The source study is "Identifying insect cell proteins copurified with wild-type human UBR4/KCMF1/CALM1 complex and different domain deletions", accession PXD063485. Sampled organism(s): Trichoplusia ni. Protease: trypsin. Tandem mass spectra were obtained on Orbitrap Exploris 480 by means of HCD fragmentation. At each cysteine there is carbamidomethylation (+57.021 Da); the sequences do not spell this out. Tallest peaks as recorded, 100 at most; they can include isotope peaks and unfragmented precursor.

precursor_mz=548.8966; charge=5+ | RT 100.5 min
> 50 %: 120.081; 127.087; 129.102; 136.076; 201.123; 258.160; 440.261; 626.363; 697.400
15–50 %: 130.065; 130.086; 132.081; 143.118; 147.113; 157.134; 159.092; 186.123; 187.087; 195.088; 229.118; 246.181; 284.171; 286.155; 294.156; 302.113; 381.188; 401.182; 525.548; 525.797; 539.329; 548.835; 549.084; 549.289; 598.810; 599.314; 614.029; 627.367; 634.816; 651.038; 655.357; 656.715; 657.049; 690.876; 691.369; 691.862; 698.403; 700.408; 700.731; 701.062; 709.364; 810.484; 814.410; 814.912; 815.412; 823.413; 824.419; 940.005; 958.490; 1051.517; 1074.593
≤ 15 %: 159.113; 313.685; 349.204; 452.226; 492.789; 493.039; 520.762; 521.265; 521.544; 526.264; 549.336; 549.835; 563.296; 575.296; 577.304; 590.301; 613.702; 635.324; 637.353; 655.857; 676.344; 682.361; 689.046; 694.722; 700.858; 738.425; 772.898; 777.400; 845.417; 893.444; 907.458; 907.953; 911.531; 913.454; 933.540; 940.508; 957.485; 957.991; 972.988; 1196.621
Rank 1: VWDIYGKPNLEHTIYTIASVGHVK
Confidence in the match: near certain, 99%
Mods: none
Molecular formula: C128H194N32O35
Matched intensity: 34%
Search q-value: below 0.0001
Precursor neutral mass: 2739.447 Da
Assignments:
| m/z | ion |
|---|---|
| 147.113 | y1 |
| 246.181 | y2 |
| 440.261 | y4 |
| 539.329 | y5 |
| 626.363 | y6 |
| 313.685 | y6(2+) |
| 697.400 | y7 |
| 349.204 | y7(2+) |
| 810.484 | y8 |
| 911.531 | y9 |
| 1074.593 | y10 |
| 940.005 | y17(2+) |
| 286.155 | b2 |
| 401.182 | b3 |
| 129.102 | y1-H2O |
| 130.086 | y1-NH3 |
| 845.417 | b7-NH3 |
| 258.160 | a2 |
| 294.156 | internal VGH |
| 381.188 | internal SVGH |
| 136.076 | Y immonium |
| 159.092 | W immonium |
| 627.367 | y6 M+1 |
| 698.403 | y7 M+1 |
| 940.508 | y17(2+) M+1 |